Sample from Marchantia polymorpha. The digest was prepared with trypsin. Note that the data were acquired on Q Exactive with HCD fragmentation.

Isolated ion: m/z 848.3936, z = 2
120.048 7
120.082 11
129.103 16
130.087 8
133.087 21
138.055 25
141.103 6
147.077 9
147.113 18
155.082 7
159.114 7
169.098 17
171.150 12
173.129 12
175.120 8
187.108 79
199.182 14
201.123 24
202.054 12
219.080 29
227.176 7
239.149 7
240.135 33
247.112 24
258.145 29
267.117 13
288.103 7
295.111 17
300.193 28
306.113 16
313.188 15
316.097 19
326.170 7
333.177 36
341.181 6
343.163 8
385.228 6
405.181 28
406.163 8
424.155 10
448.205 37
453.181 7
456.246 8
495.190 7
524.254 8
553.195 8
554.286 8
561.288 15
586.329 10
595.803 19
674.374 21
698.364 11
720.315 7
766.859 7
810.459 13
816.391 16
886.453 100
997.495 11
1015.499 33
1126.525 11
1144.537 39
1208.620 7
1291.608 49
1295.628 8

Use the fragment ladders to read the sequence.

From precursor m/z 848.3936 and charge 2+, the neutral mass comes to 1694.773 Da.

y series (read from the C-terminus; start 19.018, water plus a proton):
y1 147.113: +128.095 = K
y? 333.177: +186.064 = tentatively W, or A + D, or E + G, order unknown
y? 448.205: +115.028 = D
y? 561.288: +113.083 = L/I
y? 674.374: +113.086 = L/I
y? 886.453: +212.079 = tentatively D + P, order unknown
y? 1015.499: +129.046 = E
y? 1144.537: +129.038 = E
y? 1291.608: +147.071 = F
End of the y ladder to MH+: 404.17 = an unread stretch

The b ions, taken from the N-terminus, build up from a proton (1.007):
b2 187.108: +186.101 = tentatively S + V, order unknown
b3 258.145: +71.037 = A
b4 405.181: +147.036 = M(+15.99)

The steps fix [186.101]AM(ox)FEE[212.079]LLD[186.064]K, where a mass stands for residues that they leave open. L stands for leucine or isoleucine, which have the same mass.

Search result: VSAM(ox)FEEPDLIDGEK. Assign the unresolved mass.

The gap of 186.101 is VS, calculated 186.100.
The gap of 212.079 is PD, calculated 212.080.
The gap of 186.064 is GE, calculated 186.064.
Peptide mass: 1694.771 Da (calculated).

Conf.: 99%
Peak assignments:
mz,ion
886.45,y8
187.11,b2
1291.61,y11
1144.54,y10
448.21,y4
333.18,y3
1015.50,y9
240.14,b3-H2O
219.08,int AM(ox)
258.15,b3
405.18,b4
674.37,y6
147.11,y1
169.10,b2-H2O
295.11,int M(ox)F
129.10,y1-H2O
306.11,int SAM(ox)
816.39,precursor-CH4SO++
561.29,y5
199.18,int LI-CO
267.12,int M(ox)F-CO
120.08,imm. F
1126.53,y10-H2O
424.16,int M(ox)FE
554.29,int PDLID
130.09,y1-NH3
553.20,int M(ox)FEE
406.16,int FEE
495.19,int AM(ox)FE
227.18,int LI
288.10,int SAM(ox)-H2O
326.17,int PDL
159.11,a2
453.18,int SAM(ox)F
341.18,b4-CH4SO